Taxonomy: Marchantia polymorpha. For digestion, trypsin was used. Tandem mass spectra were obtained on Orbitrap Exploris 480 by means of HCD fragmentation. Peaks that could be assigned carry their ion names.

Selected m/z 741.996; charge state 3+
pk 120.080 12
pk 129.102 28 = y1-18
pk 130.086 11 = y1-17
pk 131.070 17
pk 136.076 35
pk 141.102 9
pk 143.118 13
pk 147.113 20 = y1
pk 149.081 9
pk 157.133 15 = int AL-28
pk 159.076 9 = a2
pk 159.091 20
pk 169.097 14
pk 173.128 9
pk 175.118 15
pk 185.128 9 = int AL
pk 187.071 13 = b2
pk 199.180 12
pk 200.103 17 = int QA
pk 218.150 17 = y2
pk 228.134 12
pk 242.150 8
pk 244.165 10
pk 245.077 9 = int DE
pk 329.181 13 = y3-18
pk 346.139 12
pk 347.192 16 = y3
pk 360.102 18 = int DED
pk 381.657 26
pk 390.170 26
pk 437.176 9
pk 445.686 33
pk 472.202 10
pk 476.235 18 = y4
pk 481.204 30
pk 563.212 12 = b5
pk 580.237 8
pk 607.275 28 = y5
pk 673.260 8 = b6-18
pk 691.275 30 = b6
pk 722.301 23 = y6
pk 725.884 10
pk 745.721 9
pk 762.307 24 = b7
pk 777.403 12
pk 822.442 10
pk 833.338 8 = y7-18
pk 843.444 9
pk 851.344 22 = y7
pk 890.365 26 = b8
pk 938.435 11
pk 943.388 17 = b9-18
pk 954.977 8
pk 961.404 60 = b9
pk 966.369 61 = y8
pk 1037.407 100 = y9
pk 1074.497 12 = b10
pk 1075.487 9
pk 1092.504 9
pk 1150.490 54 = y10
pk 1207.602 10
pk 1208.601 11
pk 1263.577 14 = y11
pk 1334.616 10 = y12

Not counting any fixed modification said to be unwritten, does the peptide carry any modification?
The answer is yes: oxidation on M4.

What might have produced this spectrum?
1. ADTM(+15.99)QQAQALLADEDMEEAK (99%)

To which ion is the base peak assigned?
That's y9 at m/z 1037.407, in other words the last 9 residues (ADEDMEEAK), charge 1+.

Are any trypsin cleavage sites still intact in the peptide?
No missed cleavages.

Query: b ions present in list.
b2, b5, b6, b7, b8, b9 and b10.